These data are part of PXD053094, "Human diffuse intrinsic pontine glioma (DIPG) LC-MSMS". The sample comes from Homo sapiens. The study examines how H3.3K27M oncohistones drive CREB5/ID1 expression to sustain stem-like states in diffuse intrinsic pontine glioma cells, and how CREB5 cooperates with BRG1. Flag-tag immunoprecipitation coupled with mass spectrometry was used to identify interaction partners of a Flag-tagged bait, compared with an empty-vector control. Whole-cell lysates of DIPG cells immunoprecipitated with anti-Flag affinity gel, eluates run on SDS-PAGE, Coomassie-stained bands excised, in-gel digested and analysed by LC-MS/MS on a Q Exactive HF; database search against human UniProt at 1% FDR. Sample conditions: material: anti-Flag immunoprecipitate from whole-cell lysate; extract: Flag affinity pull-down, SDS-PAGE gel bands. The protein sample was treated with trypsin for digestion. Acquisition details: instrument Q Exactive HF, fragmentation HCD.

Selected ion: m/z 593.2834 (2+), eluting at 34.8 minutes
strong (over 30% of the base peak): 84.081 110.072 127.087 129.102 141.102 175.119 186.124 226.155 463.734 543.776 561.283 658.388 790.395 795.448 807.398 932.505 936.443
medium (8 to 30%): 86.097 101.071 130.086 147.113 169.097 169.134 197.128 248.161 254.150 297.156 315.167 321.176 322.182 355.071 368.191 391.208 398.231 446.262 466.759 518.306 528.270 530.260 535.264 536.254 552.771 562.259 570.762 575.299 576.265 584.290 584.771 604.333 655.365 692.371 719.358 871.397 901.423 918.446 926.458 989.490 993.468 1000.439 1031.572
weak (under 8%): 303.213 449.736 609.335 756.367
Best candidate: [Carbamidomethyl]-KEDM[Oxidation]TYAVR - 0.40
Marked peaks:
y1	175.119
y5	609.335
y6	756.367
y7	871.397
y8	1000.439
b1	186.124
b2	315.167
y6-CH4SO	692.371
y7-CH4SO	807.398
y8-CH4SO	936.443
b2-H2O	297.156
parent-CH4SO(2+)	561.283
parent-NH3(2+)	584.771
imm K-NH3	84.081